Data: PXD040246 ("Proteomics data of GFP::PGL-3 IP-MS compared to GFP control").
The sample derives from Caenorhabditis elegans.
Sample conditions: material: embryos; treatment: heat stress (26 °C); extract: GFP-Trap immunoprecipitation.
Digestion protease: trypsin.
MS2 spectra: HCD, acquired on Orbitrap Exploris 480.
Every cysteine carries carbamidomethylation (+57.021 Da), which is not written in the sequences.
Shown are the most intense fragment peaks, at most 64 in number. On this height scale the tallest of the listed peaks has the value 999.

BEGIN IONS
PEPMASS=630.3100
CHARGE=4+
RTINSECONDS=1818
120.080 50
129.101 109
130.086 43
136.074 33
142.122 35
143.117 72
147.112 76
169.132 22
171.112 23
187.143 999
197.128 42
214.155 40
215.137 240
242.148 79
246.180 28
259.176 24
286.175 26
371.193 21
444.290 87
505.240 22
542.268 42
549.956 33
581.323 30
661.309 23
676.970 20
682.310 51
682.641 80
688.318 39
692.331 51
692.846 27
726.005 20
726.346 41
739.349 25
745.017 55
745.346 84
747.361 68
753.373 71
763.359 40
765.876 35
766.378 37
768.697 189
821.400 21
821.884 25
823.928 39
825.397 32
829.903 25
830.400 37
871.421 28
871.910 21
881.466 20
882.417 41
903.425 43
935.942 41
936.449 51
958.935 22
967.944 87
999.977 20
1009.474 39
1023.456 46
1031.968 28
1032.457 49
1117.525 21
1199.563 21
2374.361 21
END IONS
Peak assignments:
147.112  y1
246.180  y2
581.323  y5
753.373  y7
881.466  y8
542.268  y10^2
692.331  y13^2
765.876  y14^2
829.903  y15^2
903.425  y16^2
967.944  y17^2
1031.968  y18^2
688.318  y18^3
726.005  y19^3
745.017  y20^3
768.697  y21^3
215.137  b2
286.175  b3
129.101  y1-18
130.086  y1-17
821.400  y15-17^2
871.421  y16-64^2
935.942  y17-64^2
958.935  y17-18^2
999.977  y18-64^2
1023.456  y18-17^2
197.128  b2-18
1117.525  b10-18
187.143  a2
143.117  internal GL-28
171.112  internal GL
214.155  internal LQ-28
242.148  internal LQ
371.193  internal LQE
120.080  F immonium
136.074  Y immonium
745.346  y20^3 13C
766.378  y14^2 13C
830.400  y15^2 13C
936.449  y17-64^2 13C
Top hit: TIAGLQEM(+15.99)QFGKDSDKGDYATVK
Assignment confidence: 99%
Theoretical neutral mass: 2517.2057 Da; Error: +2.1 ppm; Matched intensity: 77%; Bond coverage: 15 of 22; Protein match: Probable replication factor A 73 kDa subunit (rpa-1, Q19537); Residues: 480-502; Stretches of unproven order: T1-I2, G11-D13, S14-D15, G17-D18, Y19-T21